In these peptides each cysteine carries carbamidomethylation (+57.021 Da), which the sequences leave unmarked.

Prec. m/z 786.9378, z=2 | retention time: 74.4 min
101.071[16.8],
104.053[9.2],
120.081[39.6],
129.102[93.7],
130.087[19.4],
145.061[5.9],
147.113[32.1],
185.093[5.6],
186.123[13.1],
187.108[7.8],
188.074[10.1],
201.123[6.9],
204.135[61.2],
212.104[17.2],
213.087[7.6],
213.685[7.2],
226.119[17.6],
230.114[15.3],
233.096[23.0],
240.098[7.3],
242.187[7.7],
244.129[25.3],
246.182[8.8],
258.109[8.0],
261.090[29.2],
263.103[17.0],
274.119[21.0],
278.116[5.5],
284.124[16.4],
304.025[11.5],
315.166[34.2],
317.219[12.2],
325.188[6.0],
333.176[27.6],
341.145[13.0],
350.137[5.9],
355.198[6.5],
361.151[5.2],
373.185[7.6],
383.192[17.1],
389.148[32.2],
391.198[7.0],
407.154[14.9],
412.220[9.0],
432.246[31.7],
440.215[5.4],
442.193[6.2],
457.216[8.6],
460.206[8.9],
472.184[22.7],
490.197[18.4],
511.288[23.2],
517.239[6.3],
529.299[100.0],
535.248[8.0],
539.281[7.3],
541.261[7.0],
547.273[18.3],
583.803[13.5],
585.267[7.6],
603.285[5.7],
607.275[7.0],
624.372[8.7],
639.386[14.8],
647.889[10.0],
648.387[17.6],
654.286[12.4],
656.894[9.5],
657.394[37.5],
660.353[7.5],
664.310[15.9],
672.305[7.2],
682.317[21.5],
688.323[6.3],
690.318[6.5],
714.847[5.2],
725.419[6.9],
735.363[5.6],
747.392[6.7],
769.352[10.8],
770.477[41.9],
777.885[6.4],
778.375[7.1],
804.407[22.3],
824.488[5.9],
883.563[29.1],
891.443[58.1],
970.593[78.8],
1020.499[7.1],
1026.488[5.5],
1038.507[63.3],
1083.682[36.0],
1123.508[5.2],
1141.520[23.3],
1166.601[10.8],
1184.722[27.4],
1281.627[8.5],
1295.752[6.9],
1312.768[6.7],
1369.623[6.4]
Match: MEQTLSIIKPDAVK
How sure: 99%
Alternatives: n/a
Calculated mass: 1571.8593 Da
Mass error: +1.1 ppm
Matched intensity: 54%
Bond coverage: 12 of 13
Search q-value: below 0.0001
Protein's organism: Helicobacter cinaedi
Precursor neutral mass: 1571.861 Da
Fragment assignments:
Imm-Q	101.071
Imm-M	104.053
y1-H2O	129.102
y1-NH3	130.087
y1	147.113
internal PD-CO	185.093
internal LS	201.123
internal QT-H2O	212.104
internal PD	213.087
internal QT	230.114
a2	233.096
internal EQ-H2O	240.098
internal IK	242.187
y2	246.182
internal EQ	258.109
b2	261.090
internal PDA	284.124
y3	317.219
a3	361.151
internal PDAV	383.192
b3	389.148
internal KPDA	412.220
y4	432.246
b4-H2O	472.184
b4	490.197
y5-H2O	511.288
y5	529.299
b5-H2O	585.267
b5	603.285
y6-H2O	639.386
y12-H2O++	647.889
y12-NH3++	648.387
y12++	656.894
y6	657.394
b6-H2O	672.305
b6	690.318
y7	770.477
y8	883.563
y9	970.593
y10	1083.682
y11	1184.722
y12-NH3	1295.752
Likely also present: GSFDKFSGSLDVEGK (2+), giving b2 145.061, y2 204.135, y3 333.176, b4 407.154, b5 535.248, y5 547.273, y6 660.353, b6 682.317, y7 747.392, b7 769.352, y8 804.407, y9 891.443, b10 1026.488, y10 1038.507, b11 1141.520, y11 1166.601, y12 1281.627, b13 1369.623

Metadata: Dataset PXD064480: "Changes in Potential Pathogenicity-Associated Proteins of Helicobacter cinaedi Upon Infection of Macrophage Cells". The origin of the sample is Helicobacter cinaedi CCUG 18818 = ATCC BAA-847. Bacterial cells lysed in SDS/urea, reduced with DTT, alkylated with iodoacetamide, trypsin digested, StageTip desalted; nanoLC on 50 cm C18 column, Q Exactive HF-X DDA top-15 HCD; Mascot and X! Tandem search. Sample details: strain: ATCC BAA-847. Digestion protease: trypsin.